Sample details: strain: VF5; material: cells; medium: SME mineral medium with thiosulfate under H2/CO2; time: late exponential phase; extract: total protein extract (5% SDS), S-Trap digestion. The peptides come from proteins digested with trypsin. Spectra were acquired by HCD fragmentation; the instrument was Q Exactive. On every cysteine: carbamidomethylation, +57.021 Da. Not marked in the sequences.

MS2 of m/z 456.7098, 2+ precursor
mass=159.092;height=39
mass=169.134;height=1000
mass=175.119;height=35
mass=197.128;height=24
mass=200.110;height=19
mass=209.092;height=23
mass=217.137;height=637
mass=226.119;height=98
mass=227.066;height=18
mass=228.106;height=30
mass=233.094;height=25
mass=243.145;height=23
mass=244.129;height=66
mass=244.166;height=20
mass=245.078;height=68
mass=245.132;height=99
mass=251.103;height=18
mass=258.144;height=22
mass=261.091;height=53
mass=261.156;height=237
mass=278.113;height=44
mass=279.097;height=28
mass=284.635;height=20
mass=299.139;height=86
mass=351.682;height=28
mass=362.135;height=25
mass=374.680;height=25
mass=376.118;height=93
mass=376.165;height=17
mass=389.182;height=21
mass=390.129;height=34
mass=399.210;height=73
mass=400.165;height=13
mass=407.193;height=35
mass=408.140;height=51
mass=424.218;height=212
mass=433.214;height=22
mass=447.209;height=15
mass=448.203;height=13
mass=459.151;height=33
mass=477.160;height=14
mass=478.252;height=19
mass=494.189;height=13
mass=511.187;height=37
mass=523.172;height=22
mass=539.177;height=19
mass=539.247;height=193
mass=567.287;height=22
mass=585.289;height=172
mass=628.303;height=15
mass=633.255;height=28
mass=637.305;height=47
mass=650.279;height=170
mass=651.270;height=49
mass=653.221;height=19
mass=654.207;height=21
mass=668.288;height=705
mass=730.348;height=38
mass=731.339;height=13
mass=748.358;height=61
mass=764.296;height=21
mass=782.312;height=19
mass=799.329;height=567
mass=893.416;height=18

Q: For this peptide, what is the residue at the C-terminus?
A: K (lysine).

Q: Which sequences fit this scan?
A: LMEDYNK (prob. 99%)

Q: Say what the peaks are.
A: 217.137 (a2) | 227.066 (internal ED-H2O) | 233.094 (internal ME-CO) | 243.145 (y2-H2O) | 244.129 (y2-NH3) | 245.078 (internal ED) | 245.132 (b2) | 251.103 (internal DY-CO) | 261.091 (internal ME) | 261.156 (y2) | 278.113 (internal YN) | 279.097 (internal DY) | 376.118 (internal MED) | 390.129 (internal EDY-H2O) | 400.165 (y6²⁺) | 407.193 (y3-NH3) | 408.140 (internal EDY) | 424.218 (y3) | 539.177 (internal MEDY) | 539.247 (y4) | 650.279 (y5-H2O) | 668.288 (y5) | 799.329 (y6)

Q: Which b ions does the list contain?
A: b2.

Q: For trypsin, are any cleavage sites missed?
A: Missed sites: 0.

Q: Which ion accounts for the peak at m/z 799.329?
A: Identity of m/z 799.329: y6 - the last 6 residues (MEDYNK), charge 1+.